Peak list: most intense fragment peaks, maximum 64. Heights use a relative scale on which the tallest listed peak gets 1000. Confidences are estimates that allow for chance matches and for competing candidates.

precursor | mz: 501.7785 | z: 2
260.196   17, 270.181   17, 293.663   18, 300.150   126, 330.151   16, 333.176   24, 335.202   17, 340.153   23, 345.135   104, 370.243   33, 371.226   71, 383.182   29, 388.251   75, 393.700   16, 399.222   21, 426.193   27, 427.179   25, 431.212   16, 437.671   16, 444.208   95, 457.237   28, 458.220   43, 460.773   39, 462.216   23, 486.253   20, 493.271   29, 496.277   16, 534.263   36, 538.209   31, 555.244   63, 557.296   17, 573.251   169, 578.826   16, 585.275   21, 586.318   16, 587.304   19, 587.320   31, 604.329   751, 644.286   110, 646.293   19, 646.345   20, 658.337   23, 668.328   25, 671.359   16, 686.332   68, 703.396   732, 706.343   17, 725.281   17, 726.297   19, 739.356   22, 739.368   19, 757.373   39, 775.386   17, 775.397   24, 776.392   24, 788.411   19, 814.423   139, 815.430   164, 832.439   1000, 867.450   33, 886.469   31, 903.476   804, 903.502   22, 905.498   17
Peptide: VAEVTDQIK [confident, 99%]
Elemental formula: C43H75N11O16
Monoisotopic mass: 1001.5393 Da
Matched intensity: 69%
Bond coverage: 6 of 8
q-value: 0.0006
Protein: Chromosome partition protein Smc (NEF87_002546, A0ABY6HUL0)
Residues the ladder does not order: T5-D6, I8-K9
Peak identities:
  260.196 y2
  388.251 y3
  604.329 y5
  703.396 y6
  832.439 y7
  903.476 y8
  399.222 b4
  370.243 y3-H2O
  371.226 y3-NH3
  486.253 y4-NH3
  586.318 y5-H2O
  587.304 y5-NH3
  293.663 y5-H2O++
  814.423 y7-H2O
  444.208 int. VTDQ
  458.220 int. TDQI

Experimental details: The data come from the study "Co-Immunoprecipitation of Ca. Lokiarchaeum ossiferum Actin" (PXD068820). Biological source: Candidatus Lokiarchaeum ossiferum. Conditions of this sample: material: formaldehyde-crosslinked cell lysate; treatment: anti-Lokiactin antibody pull-down; extract: immunoprecipitation, on-bead digest. Enzyme: trypsin. Which instrument? timsTOF HT.